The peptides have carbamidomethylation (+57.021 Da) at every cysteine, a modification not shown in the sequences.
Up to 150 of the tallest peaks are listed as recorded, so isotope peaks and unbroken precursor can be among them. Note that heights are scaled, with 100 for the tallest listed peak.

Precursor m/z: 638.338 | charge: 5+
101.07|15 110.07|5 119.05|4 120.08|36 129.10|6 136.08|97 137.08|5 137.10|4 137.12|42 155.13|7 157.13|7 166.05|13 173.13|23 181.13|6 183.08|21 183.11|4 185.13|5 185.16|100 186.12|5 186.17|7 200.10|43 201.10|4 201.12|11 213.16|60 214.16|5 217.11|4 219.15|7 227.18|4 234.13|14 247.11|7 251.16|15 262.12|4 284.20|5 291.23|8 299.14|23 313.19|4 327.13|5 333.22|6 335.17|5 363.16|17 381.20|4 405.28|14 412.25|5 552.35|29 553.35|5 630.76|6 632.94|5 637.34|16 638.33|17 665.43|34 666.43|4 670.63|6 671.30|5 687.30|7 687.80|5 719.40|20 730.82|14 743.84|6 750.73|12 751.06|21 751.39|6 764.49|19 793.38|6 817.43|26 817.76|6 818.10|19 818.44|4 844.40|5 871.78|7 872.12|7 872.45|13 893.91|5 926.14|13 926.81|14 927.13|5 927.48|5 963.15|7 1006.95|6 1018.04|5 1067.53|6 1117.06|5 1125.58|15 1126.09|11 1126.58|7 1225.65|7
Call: VLAQYYTVTDEHHR[+10.0083]SEEELLVIFNK[+8.0142]K[+8.0142]
Est. probability: 0.90
Molecular formula: C125[13C]18H221N29[15N]8O44
Theoretical neutral mass: 3186.6560 Da
From protein: Cell growth-regulating nucleolar protein (LYAR, Q9NX58)
Protein positions: 336-361
Precursor neutral mass: 3186.654 Da
Fragment ions: 155.13 (y1), 291.23 (y2), 405.28 (y3), 552.35 (y4), 665.43 (y5), 333.22 (y5^2), 764.49 (y6), 1125.58 (y18^2), 750.73 (y18^3), 1225.65 (y20^2), 817.43 (y20^3), 871.78 (y21^3), 926.14 (y22^3), 213.16 (b2), 284.20 (b3), 412.25 (b4), 137.12 (y1-H2O), 1117.06 (y18-NH3^2), 185.16 (a2), 157.13 (int LA-CO), 173.13 (int TV-CO), 183.11 (int TV-H2O), 185.13 (int LA), 200.10 (int AQ), 201.12 (int TV), 227.18 (int LL), 251.16 (int NK[+8.0142]), 262.12 (int FN), 299.14 (int YY-CO), 313.19 (int LAQ), 327.13 (int YY), 363.16 (int AQY), 101.07 (immonium Q), 110.07 (immonium H), 120.08 (immonium F), 136.08 (immonium Y), 137.08 (immonium Y iso1), 186.17 (a2 iso1), 214.16 (b2 iso1), 553.35 (y4 iso1), 666.43 (y5 iso1), 751.06 (y18^3 iso1), 817.76 (y20^3 iso1), 872.12 (y21^3 iso1), 872.45 (y21^3 iso2)

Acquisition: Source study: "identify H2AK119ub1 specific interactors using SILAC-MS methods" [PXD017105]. Taxon: Homo sapiens. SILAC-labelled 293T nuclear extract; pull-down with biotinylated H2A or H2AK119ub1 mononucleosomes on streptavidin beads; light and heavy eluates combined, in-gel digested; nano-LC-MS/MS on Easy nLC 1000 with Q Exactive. Experimental condition: strain: HEK293T; material: nuclear extract pull-down; extract: mononucleosome pull-down, in-gel digest; bait: H2AK119ub1 mononucleosome and unmodified H2A mononucleosome mixed. Proteolysis was carried out with trypsin. Acquired on Q Exactive with HCD.